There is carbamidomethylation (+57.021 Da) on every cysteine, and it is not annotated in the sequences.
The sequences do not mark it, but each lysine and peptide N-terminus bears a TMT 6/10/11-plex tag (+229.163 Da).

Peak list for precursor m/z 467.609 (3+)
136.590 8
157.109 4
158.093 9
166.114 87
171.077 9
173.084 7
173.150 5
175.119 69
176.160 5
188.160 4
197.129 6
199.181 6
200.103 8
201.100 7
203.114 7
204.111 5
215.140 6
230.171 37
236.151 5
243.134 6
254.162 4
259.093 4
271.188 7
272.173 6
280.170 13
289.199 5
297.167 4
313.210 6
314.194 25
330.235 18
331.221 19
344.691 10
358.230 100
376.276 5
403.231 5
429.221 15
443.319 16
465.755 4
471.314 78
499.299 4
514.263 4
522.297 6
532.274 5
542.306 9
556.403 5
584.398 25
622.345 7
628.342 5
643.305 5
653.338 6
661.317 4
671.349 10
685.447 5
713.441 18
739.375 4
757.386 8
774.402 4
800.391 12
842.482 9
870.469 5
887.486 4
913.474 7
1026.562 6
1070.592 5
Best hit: QLLEELDRR [very strong]
Modified residues: only the fixed ones | Explained intensity: 78% | Backbone bonds with an ion: 7 of 8 | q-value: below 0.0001 | Neutral mass: 1399.805 Da
Fragment matches:
y1-H2O: 157.109
y1-NH3: 158.093
y2++: 166.114
y1: 175.119
internal-LE-CO: 215.140
intact tag: 230.171
internal-LE: 243.134
internal-EE: 259.093
y4++: 280.170
y2-H2O: 313.210
y2-NH3: 314.194
a1: 330.235
y2: 331.221
y5++: 344.691
b1: 358.230
y3-NH3: 429.221
a2: 443.319
y7++: 465.755
b2: 471.314
internal-ELDR: 514.263
y8++: 522.297
y4-NH3: 542.306
a3: 556.403
b3: 584.398
y5-NH3: 671.349
a4: 685.447
b4: 713.441
y6-NH3: 800.391
b5: 842.482
y7-NH3: 913.474
y8-NH3: 1026.562
b7: 1070.592

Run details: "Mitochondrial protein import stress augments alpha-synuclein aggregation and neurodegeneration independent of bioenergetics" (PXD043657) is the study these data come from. The analysed material came from Mus musculus. Sample details: material: spinal cord, Triton X-100 insoluble fraction; extract: 0.5% Triton X-100 insoluble fraction. The proteins were cleaved with trypsin. Spectra were acquired on Orbitrap Fusion Lumos.